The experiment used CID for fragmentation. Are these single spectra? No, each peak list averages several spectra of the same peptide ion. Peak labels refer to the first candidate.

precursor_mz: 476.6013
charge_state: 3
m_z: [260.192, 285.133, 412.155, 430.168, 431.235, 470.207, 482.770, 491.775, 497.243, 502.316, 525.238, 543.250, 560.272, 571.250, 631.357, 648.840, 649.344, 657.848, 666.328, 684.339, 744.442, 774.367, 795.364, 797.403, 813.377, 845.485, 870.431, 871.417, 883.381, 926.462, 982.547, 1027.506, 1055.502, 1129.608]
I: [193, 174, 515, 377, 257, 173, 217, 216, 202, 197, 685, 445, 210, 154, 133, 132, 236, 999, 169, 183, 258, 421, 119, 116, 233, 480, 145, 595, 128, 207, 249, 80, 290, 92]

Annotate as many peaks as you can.
y11++ 657.85; y7+ 845.49; y6+ 744.44; y8+ 982.55; y11-NH3++ 649.34; y8-H2O++ 482.77; y8++ 491.78; b8+ 926.46; y4+ 502.32; y2+ 260.19; b6+ 684.34; internal-FH 285.13; internal-GQFH 470.21; b6-H2O+ 666.33; y5+ 631.36; y11-H2O++ 648.84; y9+ 1129.61

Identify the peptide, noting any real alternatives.
1. IGQFHTLELELK: 0.99

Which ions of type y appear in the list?
y2, y4, y5, y6, y7, y8, y9 and y11.

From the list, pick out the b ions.
b6 and b8.

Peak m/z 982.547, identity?
The m/z 982.547 peak is y8+, meaning the last 8 residues (HTLELELK), charge 1+.

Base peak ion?
m/z 657.848 represents y11++, namely the last 11 residues (GQFHTLELELK), charge 2+.